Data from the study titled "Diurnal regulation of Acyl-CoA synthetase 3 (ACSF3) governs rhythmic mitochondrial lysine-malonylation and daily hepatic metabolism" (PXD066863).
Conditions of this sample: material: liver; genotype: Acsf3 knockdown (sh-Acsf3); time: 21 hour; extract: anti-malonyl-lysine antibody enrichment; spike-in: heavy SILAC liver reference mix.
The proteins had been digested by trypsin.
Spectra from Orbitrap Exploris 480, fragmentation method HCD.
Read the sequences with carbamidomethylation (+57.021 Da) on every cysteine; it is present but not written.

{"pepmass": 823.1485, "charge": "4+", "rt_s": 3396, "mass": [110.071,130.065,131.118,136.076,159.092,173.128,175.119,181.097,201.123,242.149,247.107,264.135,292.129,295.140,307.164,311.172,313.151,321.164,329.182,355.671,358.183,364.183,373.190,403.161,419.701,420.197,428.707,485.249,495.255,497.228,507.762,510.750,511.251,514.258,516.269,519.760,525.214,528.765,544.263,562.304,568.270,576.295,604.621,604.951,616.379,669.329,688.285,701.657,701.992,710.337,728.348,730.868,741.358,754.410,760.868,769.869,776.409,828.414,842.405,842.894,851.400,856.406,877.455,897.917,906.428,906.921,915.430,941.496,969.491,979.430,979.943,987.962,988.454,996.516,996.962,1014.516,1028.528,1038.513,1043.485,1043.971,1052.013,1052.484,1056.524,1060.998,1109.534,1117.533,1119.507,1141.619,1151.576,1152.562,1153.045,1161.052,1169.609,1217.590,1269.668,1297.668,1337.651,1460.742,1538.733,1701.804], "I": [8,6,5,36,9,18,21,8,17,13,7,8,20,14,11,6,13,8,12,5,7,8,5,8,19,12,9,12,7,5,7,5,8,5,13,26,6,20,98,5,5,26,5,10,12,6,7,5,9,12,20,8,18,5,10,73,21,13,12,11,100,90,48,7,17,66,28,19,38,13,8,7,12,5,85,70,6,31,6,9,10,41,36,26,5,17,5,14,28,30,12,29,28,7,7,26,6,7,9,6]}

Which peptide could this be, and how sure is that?
RNSWPSQISLQYQYGGSWHHTCGGTLIR
Estimated probability: 0.99

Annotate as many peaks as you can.
110.071: immonium H, 136.076: immonium Y, 159.092: immonium W, 173.128: int IS-CO, 175.119: y1, 201.123: int IS, 242.149: int QI, 264.135: int QY-CO, 292.129: int QY, 295.140: int PSQ-H2O, 311.172: int SQI-H2O, 313.151: int PSQ, 321.164: b5(2+), 329.182: int SQI, 355.671: b6-H2O(2+), 358.183: b3, 419.701: b7-H2O(2+), 420.197: b7-NH3(2+), 428.707: b7(2+), 485.249: b8(2+), 507.762: y9(2+), 516.269: a4, 519.760: b9-H2O(2+), 528.765: b9(2+), 544.263: b4, 576.295: y10(2+), 616.379: y6, 669.329: y11(2+), 710.337: b6-H2O, 728.348: b6, 730.868: b12(2+), 741.358: y13(2+), 760.868: y14-H2O(2+), 769.869: y14(2+), 776.409: y7, 828.414: a7, 842.894: y15-NH3(2+), 851.400: y15(2+), 856.406: b7, 877.455: y8, 906.428: y16-H2O(2+), 906.921: y16-NH3(2+), 915.430: y16(2+), 941.496: a8, 969.491: b8, 987.962: y17-H2O(2+), 988.454: y17-NH3(2+), 996.962: y17(2+), 1014.516: y9, 1028.528: a9, 1038.513: b9-H2O, 1052.484: y18-NH3(2+), 1056.524: b9, 1060.998: y18(2+), 1117.533: y19(2+), 1141.619: a10, 1151.576: y10, 1161.052: y20(2+), 1169.609: b10, 1217.590: y21(2+), 1269.668: a11, 1297.668: b11, 1337.651: y11, 1460.742: b12, 1538.733: y14, 1701.804: y15

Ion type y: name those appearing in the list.
y1, y6, y7, y8, y9, y10, y11, y13, y14, y15, y16, y17, y18, y19, y20 and y21.

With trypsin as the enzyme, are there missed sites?
1 altogether: after R1.

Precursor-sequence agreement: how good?
The m/z should be 823.1482 in theory, so the error is +0.4 ppm.

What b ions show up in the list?
b3, b4, b5, b6, b7, b8, b9, b10, b11 and b12.